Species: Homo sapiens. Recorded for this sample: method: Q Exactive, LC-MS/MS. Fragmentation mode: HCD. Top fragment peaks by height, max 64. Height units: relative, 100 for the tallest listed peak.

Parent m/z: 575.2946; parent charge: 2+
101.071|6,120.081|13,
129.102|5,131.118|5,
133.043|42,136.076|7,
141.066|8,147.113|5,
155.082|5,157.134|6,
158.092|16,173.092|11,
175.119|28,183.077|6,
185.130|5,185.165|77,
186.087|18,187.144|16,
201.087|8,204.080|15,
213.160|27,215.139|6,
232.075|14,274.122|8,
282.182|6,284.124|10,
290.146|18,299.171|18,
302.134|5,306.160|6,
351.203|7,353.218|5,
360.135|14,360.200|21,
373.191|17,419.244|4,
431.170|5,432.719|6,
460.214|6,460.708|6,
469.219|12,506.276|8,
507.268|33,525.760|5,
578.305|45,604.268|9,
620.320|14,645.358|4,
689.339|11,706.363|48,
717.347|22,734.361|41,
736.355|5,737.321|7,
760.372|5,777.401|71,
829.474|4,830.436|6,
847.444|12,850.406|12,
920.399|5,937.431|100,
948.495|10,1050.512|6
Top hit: VLC[Carbamidomethyl]AQAFGQR
Probability correct: 99%
PTMs: carbamidomethylation on C3; Molecular formula: C49H80N16O14S; Precursor mass error: -1.2 ppm; Explained intensity: 66%; Taxon: Homo sapiens; Measured neutral mass: 1148.575 Da; Residues whose order the peaks leave open: G8-Q9
Annotated peaks:
101.071|6 imm(Q),120.081|13 imm(F),
129.102|5 ?,131.118|5 ?,
133.043|42 imm(C(cam)),136.076|7 ?,
141.066|8 ?,147.113|5 ?,
155.082|5 ?,157.134|6 ?,
158.092|16 y1-NH3,173.092|11 ?,
175.119|28 y1,183.077|6 ?,
185.130|5 ?,185.165|77 a2,
186.087|18 GQ internal,187.144|16 ?,
201.087|8 ?,204.080|15 C[Carbamidomethyl]A-CO internal,
213.160|27 b2,215.139|6 ?,
232.075|14 C[Carbamidomethyl]A internal,274.122|8 LC[Carbamidomethyl] internal,
282.182|6 ?,284.124|10 ?,
290.146|18 ?,299.171|18 ?,
302.134|5 ?,306.160|6 ?,
351.203|7 ?,353.218|5 ?,
360.135|14 C[Carbamidomethyl]AQ internal,360.200|21 y3,
373.191|17 b3,419.244|4 ?,
431.170|5 C[Carbamidomethyl]AQA internal,432.719|6 ?,
460.214|6 ?,460.708|6 y8-NH3^2+,
469.219|12 y8^2+,506.276|8 ?,
507.268|33 y4,525.760|5 y9^2+,
578.305|45 y5,604.268|9 ?,
620.320|14 ?,645.358|4 ?,
689.339|11 y6-NH3,706.363|48 y6,
717.347|22 ?,734.361|41 ?,
736.355|5 ?,737.321|7 ?,
760.372|5 y7-NH3,777.401|71 y7,
829.474|4 ?,830.436|6 ?,
847.444|12 ?,850.406|12 ?,
920.399|5 y8-NH3,937.431|100 y8,
948.495|10 ?,1050.512|6 y9